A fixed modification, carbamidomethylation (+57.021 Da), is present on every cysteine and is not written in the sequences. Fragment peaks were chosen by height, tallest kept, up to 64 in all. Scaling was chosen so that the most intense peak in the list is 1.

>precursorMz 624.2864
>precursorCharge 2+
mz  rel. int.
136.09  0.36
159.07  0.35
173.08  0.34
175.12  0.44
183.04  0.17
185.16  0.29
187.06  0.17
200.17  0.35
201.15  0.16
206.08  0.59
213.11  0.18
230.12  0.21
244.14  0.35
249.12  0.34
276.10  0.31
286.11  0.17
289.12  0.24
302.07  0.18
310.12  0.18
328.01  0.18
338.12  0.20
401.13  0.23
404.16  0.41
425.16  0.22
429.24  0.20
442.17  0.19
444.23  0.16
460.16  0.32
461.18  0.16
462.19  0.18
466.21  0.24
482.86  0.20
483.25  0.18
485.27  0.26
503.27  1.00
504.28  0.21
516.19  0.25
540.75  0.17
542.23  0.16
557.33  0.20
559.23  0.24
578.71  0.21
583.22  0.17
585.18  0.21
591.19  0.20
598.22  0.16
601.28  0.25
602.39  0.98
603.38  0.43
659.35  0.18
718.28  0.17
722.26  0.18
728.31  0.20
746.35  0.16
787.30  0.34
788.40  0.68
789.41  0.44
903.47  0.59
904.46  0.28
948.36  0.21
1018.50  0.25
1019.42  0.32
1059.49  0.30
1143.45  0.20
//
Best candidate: NDDDWVVQTR
ID confidence: 99%
Chemical formula: C52H78N16O20
Mass error: +0.3 ppm
Bond coverage: 8 of 9
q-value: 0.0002
Precursor neutral mass: 1246.558 Da
Stretches of unproven order: N1-D2
Peak identities: 503.27 y4; 602.39 y5; 788.40 y6; 903.47 y7; 175.12 y1; 789.41 y6 isotope; 603.38 y5 isotope; 404.16 y3; 159.07 imm. W; 460.16 b4; 276.10 y2; 904.46 y7 isotope; 485.27 y4-H2O; 1018.50 y8; 504.28 y4 isotope; 230.12 b2; 728.31 b6-NH3; 442.17 b4-H2O; 213.11 b2-NH3; 328.01 b3-NH3

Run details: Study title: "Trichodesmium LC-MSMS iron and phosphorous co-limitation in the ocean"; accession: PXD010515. Organism of origin: Trichodesmium erythraeum IMS101. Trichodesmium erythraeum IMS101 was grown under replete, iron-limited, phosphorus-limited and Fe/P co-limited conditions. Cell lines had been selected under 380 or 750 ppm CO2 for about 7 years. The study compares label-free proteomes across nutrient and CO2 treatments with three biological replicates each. The sample: strain: IMS101. The peptides result from digestion with trypsin. The mass spectrometer used for acquisition was Orbitrap Fusion. Low-resolution MS/MS; allow 0.5 m/z on fragment masses.